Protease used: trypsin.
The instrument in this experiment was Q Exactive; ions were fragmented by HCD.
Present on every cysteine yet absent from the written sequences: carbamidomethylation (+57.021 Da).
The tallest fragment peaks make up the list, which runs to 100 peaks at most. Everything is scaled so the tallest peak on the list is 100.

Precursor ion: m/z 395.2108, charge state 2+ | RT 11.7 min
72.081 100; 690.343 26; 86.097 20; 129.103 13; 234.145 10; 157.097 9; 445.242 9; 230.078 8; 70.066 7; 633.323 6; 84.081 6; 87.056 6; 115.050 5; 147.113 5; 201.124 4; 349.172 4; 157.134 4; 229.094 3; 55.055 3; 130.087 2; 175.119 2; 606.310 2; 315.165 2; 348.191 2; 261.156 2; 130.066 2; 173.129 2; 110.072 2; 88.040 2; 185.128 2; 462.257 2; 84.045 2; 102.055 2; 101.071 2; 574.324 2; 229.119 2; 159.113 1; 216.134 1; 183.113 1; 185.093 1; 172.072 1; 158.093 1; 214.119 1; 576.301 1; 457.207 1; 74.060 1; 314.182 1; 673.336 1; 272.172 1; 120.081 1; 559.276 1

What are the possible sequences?
  VGGNLDSK | confident

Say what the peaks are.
{"Imm-V": 72.081, "Imm-K-NH3": 84.081, "Imm-L/I": 86.097, "Imm-N": 87.056, "Imm-D": 88.040, "int GG": 115.050, "a2": 129.103, "y1-NH3": 130.087, "y1": 147.113, "b2": 157.097, "int GN": 172.072, "int LD-CO": 201.124, "b3": 214.119, "y2-H2O": 216.134, "int GGN": 229.094, "int LD": 229.119, "y2": 234.145, "y3": 349.172, "y4": 462.257, "y5-NH3": 559.276, "y5": 576.301, "y6": 633.323, "y7": 690.343}

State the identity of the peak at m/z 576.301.
It is y5 at m/z 576.301: the last 5 residues (NLDSK), charge 1+.